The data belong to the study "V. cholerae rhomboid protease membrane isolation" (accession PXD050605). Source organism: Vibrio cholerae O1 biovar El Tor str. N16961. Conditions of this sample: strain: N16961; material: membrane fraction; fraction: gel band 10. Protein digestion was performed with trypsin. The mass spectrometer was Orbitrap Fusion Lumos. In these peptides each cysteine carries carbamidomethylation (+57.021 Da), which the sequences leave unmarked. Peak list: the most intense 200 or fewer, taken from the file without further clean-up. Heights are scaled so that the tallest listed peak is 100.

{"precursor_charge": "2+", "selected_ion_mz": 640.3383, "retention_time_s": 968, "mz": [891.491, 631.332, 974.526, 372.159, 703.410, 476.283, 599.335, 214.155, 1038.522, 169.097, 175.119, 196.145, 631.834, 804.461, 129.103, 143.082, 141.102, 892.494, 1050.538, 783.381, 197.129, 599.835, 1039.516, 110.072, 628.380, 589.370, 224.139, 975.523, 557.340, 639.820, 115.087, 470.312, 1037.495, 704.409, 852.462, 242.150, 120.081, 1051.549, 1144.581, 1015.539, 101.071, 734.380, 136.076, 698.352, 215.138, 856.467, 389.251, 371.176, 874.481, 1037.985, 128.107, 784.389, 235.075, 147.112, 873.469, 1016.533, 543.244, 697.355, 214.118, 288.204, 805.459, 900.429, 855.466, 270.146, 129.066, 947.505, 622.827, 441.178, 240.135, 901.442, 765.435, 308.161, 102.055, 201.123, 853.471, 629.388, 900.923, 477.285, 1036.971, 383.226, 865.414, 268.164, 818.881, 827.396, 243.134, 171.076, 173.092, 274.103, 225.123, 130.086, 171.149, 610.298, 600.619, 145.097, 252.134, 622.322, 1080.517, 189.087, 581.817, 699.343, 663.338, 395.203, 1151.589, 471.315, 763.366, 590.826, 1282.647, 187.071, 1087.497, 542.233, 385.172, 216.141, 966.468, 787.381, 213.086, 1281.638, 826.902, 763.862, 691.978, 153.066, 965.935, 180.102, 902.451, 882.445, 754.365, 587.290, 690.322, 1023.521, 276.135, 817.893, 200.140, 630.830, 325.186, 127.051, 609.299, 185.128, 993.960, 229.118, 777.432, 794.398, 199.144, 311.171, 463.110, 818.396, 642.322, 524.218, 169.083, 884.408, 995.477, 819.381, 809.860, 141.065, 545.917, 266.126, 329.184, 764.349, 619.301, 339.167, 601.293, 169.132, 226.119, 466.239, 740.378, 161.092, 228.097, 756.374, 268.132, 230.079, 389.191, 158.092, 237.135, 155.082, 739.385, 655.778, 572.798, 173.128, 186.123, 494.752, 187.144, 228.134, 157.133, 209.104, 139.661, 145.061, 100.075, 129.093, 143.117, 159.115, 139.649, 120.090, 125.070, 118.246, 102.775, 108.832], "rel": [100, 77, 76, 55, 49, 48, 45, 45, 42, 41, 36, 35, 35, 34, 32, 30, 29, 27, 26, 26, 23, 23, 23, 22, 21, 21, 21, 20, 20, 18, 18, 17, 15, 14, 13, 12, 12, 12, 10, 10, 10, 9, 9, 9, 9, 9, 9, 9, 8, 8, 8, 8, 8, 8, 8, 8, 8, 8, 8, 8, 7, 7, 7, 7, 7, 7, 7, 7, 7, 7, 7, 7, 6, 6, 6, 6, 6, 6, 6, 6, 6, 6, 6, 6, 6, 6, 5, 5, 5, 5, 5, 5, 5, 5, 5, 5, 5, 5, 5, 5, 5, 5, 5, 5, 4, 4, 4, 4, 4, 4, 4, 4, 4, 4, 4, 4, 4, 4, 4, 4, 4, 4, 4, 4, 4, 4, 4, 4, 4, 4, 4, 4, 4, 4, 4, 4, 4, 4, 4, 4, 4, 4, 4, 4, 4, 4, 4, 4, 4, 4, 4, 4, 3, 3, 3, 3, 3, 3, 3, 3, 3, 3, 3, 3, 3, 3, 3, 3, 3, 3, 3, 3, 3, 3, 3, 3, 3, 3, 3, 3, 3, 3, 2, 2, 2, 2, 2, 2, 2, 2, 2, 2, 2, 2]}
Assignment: QIM(ox)STNISTIR (0.99)
Modifications: oxidation on M3 | Elemental formula: C52H94N16O19S | Theoretical neutral mass: 1278.6602 Da | Mass error: +1.5 ppm | Explained intensity: 43% | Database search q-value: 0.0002 | Source protein: Methyl-accepting chemotaxis protein (VC_1898, Q9KQV0) | Protein's organism: Vibrio cholerae | Precursor neutral mass: 1278.662 Da
Peak annotations:
y8: 891.491
p-18^2: 631.332
y9-64: 974.526
b3-17: 372.159
y6: 703.410
y4: 476.283
a2: 214.155
y9: 1038.522
y1: 175.119
p-18^2+i: 631.834
y7: 804.461
y8+i: 892.494
internal TI-18: 197.129
y5: 589.370
b2-18: 224.139
y9-64+i: 975.523
y6+i: 704.409
b2: 242.150
a1: 101.071
internal TI: 215.138
y3: 389.251
b3-18: 371.176
internal M(ox)S: 235.075
y2: 288.204
y7+i: 805.459
internal IS: 201.123
y4+i: 477.285
internal ST-18: 171.076
b2-17: 225.123
internal ST: 189.087
internal NI-28: 200.140
b3-64: 325.186
internal TNI-18: 311.171
internal TNI: 329.184
internal ST-28: 161.092
y1-17: 158.092
internal IS-28: 173.128
internal TI-28: 187.144
internal NI: 228.134